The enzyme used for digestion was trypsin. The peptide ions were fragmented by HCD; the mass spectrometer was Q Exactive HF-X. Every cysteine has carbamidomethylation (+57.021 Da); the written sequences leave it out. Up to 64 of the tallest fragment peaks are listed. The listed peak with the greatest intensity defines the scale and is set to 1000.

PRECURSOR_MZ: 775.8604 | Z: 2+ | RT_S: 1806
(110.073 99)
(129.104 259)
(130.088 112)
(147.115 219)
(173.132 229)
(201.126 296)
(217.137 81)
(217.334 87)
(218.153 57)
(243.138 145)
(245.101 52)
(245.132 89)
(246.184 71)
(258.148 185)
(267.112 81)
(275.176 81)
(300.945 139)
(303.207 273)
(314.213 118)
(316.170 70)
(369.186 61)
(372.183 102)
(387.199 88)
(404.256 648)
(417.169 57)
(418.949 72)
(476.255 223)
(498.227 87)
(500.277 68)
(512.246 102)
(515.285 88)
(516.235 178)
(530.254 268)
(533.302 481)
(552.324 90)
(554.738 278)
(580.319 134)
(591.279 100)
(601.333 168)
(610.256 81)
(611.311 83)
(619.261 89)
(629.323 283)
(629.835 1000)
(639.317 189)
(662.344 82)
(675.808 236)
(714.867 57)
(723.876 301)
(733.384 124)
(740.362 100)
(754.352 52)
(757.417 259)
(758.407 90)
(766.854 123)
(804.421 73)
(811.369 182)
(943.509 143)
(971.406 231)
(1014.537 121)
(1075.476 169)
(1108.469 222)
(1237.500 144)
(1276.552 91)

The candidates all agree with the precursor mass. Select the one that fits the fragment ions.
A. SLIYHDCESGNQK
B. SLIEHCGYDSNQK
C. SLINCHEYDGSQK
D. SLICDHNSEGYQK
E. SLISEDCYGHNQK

The answer is SLIEHCGYDSNQK, option B. Matches among the b and y ions: 6 for A, 13 for B, 6 for C, 6 for D and 6 for E.

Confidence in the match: near certain, 99%
Identified fragments:
201.13 → b(2)
554.74 → y(9)²⁺
129.10 → y(1)-H2O
675.81 → y(11)²⁺
971.41 → y(8)
173.13 → a(2)
476.26 → y(4)
1108.47 → y(9)
147.12 → y(1)
258.15 → y(2)-NH3
811.37 → y(7)
1075.48 → b(9)
1237.50 → y(10)
580.32 → b(5)
766.85 → parent-H2O²⁺
314.21 → b(3)
130.09 → y(1)-NH3
591.28 → y(5)
740.36 → b(6)
110.07 → imm(H)
1276.55 → b(11)
552.32 → a(5)
619.26 → y(10)²⁺
610.26 → y(10)-H2O²⁺
275.18 → y(2)
754.35 → y(6)